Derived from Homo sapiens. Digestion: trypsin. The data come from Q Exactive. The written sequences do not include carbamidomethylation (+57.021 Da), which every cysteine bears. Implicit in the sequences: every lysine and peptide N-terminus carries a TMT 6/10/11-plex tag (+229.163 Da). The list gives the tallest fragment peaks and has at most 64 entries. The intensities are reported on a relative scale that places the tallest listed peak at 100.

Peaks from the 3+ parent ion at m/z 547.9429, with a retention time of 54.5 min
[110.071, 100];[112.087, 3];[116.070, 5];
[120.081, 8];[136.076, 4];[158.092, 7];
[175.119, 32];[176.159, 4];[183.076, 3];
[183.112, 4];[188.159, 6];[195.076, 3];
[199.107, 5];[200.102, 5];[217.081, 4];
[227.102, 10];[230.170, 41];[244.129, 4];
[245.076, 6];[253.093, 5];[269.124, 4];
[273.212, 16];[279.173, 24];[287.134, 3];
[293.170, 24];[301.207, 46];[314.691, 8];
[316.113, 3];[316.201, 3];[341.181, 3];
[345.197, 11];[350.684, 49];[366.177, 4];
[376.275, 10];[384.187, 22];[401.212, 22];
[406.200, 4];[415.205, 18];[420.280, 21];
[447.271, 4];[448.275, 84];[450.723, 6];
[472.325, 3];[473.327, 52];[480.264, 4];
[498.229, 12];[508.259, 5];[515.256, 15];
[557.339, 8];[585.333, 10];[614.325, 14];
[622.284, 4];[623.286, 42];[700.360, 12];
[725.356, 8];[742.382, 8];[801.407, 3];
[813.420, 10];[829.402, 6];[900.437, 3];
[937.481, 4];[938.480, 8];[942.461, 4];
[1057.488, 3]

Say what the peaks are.
110.071: immonium H, 112.087: immonium R-NH3, 120.081: immonium F, 158.092: y1-NH3, 175.119: y1, 199.107: internal-PE-CO, 200.102: internal-AQ, 217.081: internal-N[Deamidated]E-CO, 227.102: internal-PE, 230.170: intact tag, 245.076: internal-N[Deamidated]E, 253.093: internal-HN[Deamidated], 273.212: a1, 287.134: y2-NH3, 293.170: b3 2+, 301.207: b1, 316.113: internal-N[Deamidated]EA, 350.684: b4 2+, 384.187: y3-NH3, 401.212: y3, 406.200: b5-H2O 2+, 415.205: b5 2+, 420.280: a2, 448.275: b2, 450.723: b6 2+, 498.229: y4-NH3, 515.256: y4, 557.339: a3, 585.333: b3, 614.325: y5, 700.360: b4, 725.356: y6-NH3, 742.382: y6, 801.407: a5, 813.420: y7, 829.402: b5, 900.437: b6, 942.461: y8, 1057.488: y9

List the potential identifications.
AFHN[Deamidated]EAQVNPER - 0.99

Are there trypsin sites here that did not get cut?
None were missed.

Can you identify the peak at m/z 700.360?
The peak at m/z 700.360 is the ion b4, which here means the first 4 residues (AFHN), charge 1+.

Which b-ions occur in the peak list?
b1, b2, b3, b4, b5 and b6.

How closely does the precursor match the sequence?
m/z (calc) = 547.9443; error = -2.5 ppm.